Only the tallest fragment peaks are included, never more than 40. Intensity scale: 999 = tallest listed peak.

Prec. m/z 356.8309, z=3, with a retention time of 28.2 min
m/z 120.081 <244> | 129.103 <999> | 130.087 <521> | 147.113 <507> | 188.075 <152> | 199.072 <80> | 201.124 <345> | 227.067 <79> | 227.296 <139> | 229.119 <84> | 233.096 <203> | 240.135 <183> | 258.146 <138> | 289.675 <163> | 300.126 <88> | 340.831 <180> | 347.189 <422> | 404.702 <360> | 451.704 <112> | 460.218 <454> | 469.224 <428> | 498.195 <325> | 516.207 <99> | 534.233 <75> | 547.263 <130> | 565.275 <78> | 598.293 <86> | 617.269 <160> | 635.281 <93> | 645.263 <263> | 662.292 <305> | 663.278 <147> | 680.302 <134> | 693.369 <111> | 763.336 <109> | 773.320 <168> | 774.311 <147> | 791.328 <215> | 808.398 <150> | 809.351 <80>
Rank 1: MEDDRFQK
Match confidence: very strong
Mods: none
Mass error: +0.3 ppm
Share of listed intensity explained: 57%
Bond coverage: 5 of 7
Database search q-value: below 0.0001
Observed mass: 1067.471 Da
Stretches of unproven order: R5-Q7
Peak labels:
| m/z | ion |
|---|---|
| 120.081 | imm. F |
| 129.103 | y1-18 |
| 130.087 | y1-17 |
| 147.113 | y1 |
| 233.096 | a2 |
| 258.146 | y2-17 |
| 289.675 | y4^2 |
| 347.189 | y5^2 |
| 404.702 | y6^2 |
| 460.218 | y7-18^2 |
| 469.224 | y7^2 |
| 516.207 | int. EDDR |
| 534.233 | int. DDRF |
| 547.263 | int. DRFQ |
| 693.369 | y5 |
| 808.398 | y6 |

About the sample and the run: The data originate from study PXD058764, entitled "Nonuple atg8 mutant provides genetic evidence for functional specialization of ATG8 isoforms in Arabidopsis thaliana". Sample species: Arabidopsis thaliana. The protease here was trypsin. Instrument and fragmentation method: Orbitrap Exploris 480, HCD.